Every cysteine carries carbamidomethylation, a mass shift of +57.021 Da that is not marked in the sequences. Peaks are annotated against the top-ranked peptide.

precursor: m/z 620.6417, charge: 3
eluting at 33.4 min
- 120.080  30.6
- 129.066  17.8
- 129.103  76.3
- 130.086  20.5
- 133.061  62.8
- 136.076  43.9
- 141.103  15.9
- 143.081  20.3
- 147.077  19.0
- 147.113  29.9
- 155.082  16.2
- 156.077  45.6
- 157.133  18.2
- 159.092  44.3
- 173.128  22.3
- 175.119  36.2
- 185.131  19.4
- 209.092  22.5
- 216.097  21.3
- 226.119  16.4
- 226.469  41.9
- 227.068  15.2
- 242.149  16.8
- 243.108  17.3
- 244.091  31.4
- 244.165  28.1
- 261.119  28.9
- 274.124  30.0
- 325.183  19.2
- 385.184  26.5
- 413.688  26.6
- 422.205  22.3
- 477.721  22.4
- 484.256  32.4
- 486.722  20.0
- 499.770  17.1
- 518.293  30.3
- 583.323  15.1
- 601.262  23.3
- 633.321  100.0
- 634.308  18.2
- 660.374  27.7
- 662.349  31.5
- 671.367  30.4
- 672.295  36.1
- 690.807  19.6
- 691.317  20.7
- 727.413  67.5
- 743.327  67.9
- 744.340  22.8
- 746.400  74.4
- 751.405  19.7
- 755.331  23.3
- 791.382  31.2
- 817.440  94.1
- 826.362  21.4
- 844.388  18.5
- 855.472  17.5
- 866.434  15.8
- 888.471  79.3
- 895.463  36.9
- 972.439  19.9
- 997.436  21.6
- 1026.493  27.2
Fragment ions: 175.119 is y1, 413.688 is b8-18^2, 477.721 is b9-18^2, 486.722 is b9^2, 499.770 is y9-18^2, 518.293 is y4, 601.262 is b5, 633.321 is y5, 672.295 is b6, 743.327 is b7, 746.400 is y6, 817.440 is y7, 826.362 is b8-18, 844.388 is b8, 888.471 is y8, 972.439 is b9
Top hit: AERDEAATQAALDELTR
Probability correct: 0.99
Modifications: none
Intensity explained: 34%
Cleavages seen: 10 of 16
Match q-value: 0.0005
Measured neutral mass: 1858.903 Da

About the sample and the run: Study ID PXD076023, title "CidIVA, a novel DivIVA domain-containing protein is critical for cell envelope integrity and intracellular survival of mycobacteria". Conditions of this sample: organism: Mycobacterium smegmatis; material: cell lysate immunoprecipitate; treatment: anti-FLAG pull-down; time: 12 h growth. Peptides were produced with trypsin as the protease. MS/MS on orbitrap, fragmentation by HCD.